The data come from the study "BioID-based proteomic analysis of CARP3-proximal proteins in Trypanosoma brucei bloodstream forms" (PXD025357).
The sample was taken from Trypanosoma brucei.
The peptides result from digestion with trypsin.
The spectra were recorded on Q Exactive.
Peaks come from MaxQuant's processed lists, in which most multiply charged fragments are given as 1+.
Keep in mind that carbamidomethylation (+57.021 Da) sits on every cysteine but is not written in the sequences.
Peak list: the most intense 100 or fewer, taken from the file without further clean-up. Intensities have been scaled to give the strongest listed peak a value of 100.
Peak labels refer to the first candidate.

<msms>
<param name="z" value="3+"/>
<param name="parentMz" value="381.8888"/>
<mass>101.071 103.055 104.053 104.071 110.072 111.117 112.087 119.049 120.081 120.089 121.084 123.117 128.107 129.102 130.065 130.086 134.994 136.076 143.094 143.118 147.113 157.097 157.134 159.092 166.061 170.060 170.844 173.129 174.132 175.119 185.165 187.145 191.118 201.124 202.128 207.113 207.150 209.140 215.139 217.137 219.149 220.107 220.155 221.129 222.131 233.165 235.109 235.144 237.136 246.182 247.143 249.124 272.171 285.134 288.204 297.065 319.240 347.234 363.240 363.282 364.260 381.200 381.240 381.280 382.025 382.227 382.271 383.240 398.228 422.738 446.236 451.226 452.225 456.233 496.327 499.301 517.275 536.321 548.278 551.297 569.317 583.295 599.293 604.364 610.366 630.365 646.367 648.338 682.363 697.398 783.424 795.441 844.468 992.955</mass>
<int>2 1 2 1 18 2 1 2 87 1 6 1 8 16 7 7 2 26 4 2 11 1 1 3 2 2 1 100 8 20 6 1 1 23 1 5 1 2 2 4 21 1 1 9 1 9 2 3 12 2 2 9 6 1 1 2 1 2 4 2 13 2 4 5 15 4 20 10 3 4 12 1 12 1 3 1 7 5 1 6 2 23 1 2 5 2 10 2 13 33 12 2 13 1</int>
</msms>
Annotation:
147.113: y1 +K
246.182: y2 +V
496.327: y4 +IH
610.366: y5 +N
697.398: y6 +S
844.468: y7 +F
422.738: y7^2
201.124: b2 +SL
648.338: b6
129.102: y1-H2O
130.086: y1-NH3
173.129: a2
207.113: int FS-CO
209.140: int HV-CO
219.149: int VF-CO
235.109: int FS
237.136: int HV
247.143: int VF
452.225: int SNIH
110.072: imm H
120.081: imm F
121.084: imm F iso1
174.132: a2 iso1
202.128: b2 iso1
220.155: int VF-CO iso1
Proposed sequence: SLVFSNIHVK (99%)
Mods: none | Chemical formula: C53H86N14O14 | Precursor error: -0.2 ppm | Cleavages seen: 7 of 9 | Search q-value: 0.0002 | Protein match: EF-hand domain-containing protein (Tb03.1J15.750, Q57XV3) | Location: 346-355 | Order not fixed by the main ion series: S1-L2, I7-H8